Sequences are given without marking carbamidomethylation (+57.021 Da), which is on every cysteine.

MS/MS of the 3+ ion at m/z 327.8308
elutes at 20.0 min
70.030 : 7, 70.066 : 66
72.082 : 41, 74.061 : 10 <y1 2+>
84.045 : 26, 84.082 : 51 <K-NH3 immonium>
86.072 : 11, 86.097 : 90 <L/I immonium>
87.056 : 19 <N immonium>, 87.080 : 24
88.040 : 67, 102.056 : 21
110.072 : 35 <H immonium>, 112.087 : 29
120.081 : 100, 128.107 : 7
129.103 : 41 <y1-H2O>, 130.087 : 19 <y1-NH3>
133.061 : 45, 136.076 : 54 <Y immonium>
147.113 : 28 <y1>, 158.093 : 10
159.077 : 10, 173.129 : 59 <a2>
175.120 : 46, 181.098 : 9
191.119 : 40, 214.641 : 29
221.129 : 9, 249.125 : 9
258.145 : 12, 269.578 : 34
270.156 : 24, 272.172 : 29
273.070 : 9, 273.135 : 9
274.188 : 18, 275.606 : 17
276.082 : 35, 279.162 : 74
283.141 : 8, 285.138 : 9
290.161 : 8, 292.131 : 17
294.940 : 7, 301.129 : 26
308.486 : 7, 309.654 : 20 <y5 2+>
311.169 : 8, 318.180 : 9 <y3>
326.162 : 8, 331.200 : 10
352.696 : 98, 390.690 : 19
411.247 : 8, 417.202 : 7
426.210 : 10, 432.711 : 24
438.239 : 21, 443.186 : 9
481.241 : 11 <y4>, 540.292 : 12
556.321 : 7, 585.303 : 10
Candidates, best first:
  SIYHYGNK, probability 95%
Modified residues: none
Elemental formula: C45H64N12O13
Theoretical neutral mass: 980.4716 Da
Precursor mass error: -1.0 ppm
Explained intensity: 27%
Bonds covered: 4 of 7
Neutral mass: 980.471 Da

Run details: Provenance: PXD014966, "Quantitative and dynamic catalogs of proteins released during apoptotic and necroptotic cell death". The sample under study is from Homo sapiens. The sample: time: 7 h; method: label-free. Proteins were digested with trypsin. MS/MS fragmentation: HCD.